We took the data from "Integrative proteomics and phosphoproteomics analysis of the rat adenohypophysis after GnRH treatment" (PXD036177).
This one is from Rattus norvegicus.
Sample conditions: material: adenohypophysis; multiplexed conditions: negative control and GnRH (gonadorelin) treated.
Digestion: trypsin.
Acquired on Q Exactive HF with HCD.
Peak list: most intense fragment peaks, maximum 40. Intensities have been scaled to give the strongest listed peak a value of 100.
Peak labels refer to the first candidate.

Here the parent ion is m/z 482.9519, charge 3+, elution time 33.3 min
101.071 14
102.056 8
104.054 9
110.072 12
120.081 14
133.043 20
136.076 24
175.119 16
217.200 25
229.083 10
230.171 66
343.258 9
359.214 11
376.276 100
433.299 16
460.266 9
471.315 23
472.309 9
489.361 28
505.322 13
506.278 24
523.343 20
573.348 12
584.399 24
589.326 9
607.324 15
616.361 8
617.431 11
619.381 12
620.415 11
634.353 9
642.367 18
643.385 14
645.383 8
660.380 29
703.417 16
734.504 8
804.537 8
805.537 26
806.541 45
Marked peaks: 102.06 Imm-E, 133.04 Imm-C(cam), 230.17 whole tag, 376.28 y1, 471.32 b3, 505.32 y2, 584.40 b4, 703.42 y4
Best candidate: (+229.16)-AIGIC(+57.02)PTEK(+229.16) (0.98)
Mods: a TMT 6/10/11-plex tag on the N-terminus, carbamidomethylation on C5 and a TMT 6/10/11-plex tag on K9 | Molecular formula: C58[13C]8H113N13[15N]2O18S | Calculated mass: 1445.8318 Da | Explained intensity: 35% | Bonds covered: 5 of 8 | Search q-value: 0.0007 | Observed mass: 1445.834 Da | Residues the ladder does not order: A1-G3, P6-T7